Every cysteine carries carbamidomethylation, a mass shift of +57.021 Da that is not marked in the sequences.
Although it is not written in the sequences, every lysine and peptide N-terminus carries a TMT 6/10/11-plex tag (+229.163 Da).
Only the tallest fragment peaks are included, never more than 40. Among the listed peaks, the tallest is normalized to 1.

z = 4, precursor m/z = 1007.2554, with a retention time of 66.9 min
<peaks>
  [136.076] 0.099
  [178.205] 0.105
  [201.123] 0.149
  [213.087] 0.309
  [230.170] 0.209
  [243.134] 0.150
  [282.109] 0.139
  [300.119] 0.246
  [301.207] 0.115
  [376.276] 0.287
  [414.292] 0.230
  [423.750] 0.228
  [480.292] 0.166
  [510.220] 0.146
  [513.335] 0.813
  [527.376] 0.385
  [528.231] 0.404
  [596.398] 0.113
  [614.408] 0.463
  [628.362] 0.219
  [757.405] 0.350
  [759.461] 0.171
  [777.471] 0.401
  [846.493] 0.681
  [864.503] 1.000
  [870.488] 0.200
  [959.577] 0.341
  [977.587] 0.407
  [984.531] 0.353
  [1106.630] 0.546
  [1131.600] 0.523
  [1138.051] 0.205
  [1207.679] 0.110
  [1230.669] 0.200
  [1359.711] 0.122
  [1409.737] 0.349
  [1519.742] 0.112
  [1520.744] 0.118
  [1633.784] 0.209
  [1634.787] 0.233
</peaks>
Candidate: ALLSYSIETSDLETPDSIDINCEVFNIEDHK (near certain, 99%)
Theoretical neutral mass: 4024.9869 Da; Source protein: Histidine-rich glycoprotein (Hrg, Q9ESB3); Location: 218-248; Organism: Mus musculus
Annotated peaks: 376.276 y1, 513.335 y2, 628.362 y3, 757.405 y4, 870.488 y5, 984.531 y6, 1131.600 y7, 1230.669 y8, 1359.711 y9, 1519.742 y10, 1633.784 y11, 301.207 b1, 414.292 b2, 527.376 b3, 614.408 b4, 777.471 b5, 864.503 b6, 977.587 b7, 1106.630 b8, 1207.679 b9, 1409.737 b11, 596.398 b4-H2O, 759.461 b5-H2O, 846.493 b6-H2O, 959.577 b7-H2O, 201.123 int LS, 213.087 int PD, 243.134 int IE, 282.109 int PDS-H2O, 300.119 int PDS, 528.231 int PDSID, 136.076 Y immonium, 230.170 cleaved tag, 1520.744 y10 iso1, 1634.787 y11 iso1

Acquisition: The material is from Mus musculus. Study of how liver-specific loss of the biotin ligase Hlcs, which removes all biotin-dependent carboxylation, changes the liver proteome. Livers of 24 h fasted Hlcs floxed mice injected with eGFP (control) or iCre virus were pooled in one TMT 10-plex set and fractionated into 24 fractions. Proteins were digested with trypsin. Setup: Orbitrap Fusion Lumos, HCD.